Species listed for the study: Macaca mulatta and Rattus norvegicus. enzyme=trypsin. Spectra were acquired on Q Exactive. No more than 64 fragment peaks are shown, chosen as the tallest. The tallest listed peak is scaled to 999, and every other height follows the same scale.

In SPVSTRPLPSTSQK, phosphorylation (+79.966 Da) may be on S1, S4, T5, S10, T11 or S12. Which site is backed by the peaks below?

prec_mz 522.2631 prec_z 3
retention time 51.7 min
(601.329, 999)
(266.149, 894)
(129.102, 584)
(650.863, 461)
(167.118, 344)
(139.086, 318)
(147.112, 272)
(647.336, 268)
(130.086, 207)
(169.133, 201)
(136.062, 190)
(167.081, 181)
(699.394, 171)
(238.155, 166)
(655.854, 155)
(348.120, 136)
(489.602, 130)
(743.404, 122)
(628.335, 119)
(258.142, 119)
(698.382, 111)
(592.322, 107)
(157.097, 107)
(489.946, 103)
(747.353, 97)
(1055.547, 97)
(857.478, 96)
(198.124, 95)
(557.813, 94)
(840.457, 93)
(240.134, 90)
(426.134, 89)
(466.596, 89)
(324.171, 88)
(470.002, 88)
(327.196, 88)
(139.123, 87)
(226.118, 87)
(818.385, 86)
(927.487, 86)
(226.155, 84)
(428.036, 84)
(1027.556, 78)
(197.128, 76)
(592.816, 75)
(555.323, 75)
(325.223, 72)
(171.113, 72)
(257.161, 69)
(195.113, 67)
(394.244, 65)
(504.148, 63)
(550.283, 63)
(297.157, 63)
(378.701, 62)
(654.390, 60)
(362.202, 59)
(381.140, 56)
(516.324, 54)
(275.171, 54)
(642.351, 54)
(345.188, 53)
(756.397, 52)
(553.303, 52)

The site of modification is S1; the peptide is S(+79.97)PVSTRPLPSTSQK. On the basis of y11 2+ at 601.329, y12 2+ at 650.863 and y13 2+ at 699.394, the site that fits is S1, not S4. Checked against y11 2+ at 601.329, y12 2+ at 650.863 and y13 2+ at 699.394: S1 fits, no fit for T5. S1 fits y11 2+ at 601.329, y6 at 647.336 and y12 2+ at 650.863; the alternative, S10, fails to.

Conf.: 0.99
What each peak is: 147.112: y1; 275.171: y2; 362.202: y3; 550.283: y5; 647.336: y6; 324.171: y6 2+; 857.478: y8; 557.813: y10 2+; 601.329: y11 2+; 650.863: y12 2+; 699.394: y13 2+; 466.596: y13 3+; 129.102: y1-H2O; 130.086: y1-NH3; 257.161: y2-H2O; 258.142: y2-NH3; 592.322: y11-H2O 2+; 592.816: y11-NH3 2+; 642.351: y12-NH3 2+; 167.081: b2-H3PO4; 266.149: b3-H3PO4; 553.303: b11-H3PO4 2+; 489.602: precursor-H3PO4 3+; 169.133: int(PV-CO); 197.128: int(PV); 345.188: int(STR)